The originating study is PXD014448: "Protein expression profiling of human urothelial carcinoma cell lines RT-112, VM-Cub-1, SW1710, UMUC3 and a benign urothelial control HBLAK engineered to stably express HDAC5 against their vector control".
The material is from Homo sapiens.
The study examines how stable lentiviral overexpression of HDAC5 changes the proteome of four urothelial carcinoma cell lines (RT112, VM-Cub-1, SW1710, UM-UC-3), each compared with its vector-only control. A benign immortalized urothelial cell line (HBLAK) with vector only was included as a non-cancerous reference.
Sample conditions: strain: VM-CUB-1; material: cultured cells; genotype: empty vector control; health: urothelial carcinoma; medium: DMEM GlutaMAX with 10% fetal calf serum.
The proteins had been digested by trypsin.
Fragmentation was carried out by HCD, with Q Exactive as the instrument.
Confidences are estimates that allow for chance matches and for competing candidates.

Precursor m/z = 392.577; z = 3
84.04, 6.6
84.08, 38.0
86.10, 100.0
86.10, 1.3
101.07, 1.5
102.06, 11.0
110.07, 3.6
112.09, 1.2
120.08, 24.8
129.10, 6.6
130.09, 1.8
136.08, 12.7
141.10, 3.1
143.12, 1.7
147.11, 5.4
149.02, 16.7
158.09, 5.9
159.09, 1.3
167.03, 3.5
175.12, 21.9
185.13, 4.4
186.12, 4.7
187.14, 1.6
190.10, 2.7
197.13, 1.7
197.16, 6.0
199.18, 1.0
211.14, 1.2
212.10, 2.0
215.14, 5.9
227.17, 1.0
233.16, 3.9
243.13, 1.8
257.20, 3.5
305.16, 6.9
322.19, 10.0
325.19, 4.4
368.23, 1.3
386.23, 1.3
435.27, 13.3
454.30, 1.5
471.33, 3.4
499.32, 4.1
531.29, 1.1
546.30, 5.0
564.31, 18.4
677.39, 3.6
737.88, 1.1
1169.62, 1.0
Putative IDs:
- (+57.02)-KVTILELFR	55%
- K(+57.02)VTILELFR	15%
The fragments leave the site open.
Ion assignments, assuming the first:
- imm(E-H2O), 84.04
- imm(K-NH3), 84.08
- imm(L/I), 86.10
- imm(E), 102.06
- imm(R-NH3), 112.09
- imm(F), 120.08
- y1-NH3, 158.09
- y1, 175.12
- b1, 186.12
- int. TI-CO, 187.14
- int. TI-H2O, 197.13
- int. IL-CO, 199.18
- int. TI, 215.14
- int. IL, 227.17
- int. LE, 243.13
- a2, 257.20
- y2-NH3, 305.16
- y2, 322.19
- b3-H2O, 368.23
- b3, 386.23
- y3, 435.27
- a4, 471.33
- b4, 499.32
- y4-H2O, 546.30
- y4, 564.31
- y5, 677.39